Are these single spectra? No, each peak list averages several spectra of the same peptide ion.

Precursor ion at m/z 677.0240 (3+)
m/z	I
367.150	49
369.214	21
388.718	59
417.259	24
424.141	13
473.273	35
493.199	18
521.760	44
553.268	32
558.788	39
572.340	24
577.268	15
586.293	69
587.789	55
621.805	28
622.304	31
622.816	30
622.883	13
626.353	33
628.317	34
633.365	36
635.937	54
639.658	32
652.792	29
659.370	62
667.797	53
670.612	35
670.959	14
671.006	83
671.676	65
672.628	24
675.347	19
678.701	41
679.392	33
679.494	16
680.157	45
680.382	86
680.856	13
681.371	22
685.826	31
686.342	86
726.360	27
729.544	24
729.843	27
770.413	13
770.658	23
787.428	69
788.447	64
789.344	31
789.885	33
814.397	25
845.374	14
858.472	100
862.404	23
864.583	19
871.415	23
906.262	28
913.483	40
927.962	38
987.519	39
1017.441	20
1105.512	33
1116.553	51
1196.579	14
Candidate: PNRPLTPHEEAQSVGQLR
Est. probability: 99%
Alternatives: none
Calculated mass: 2028.0501 Da
Stretches of unproven order: P1-L5, G15-Q16
Peak assignments:
388.718	b7²⁺
473.273	y4
493.199	int. PHEE
521.760	b9²⁺
558.788	y10²⁺
572.340	y5
577.268	b10-H2O²⁺
586.293	b10²⁺
621.805	b11²⁺
622.304	b11²⁺ iso1
622.816	b11²⁺ iso2
659.370	y6
671.006	precursor-H2O³⁺
679.392	b6
685.826	b12²⁺
726.360	y13²⁺
770.413	y7-NH3
787.428	y7
858.472	y8
862.404	b16-H2O²⁺
871.415	b16²⁺
913.483	b8
927.962	b17²⁺
987.519	y9
1116.553	y10

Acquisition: Sample organism: Zea mays. Fragmentation technique: CID.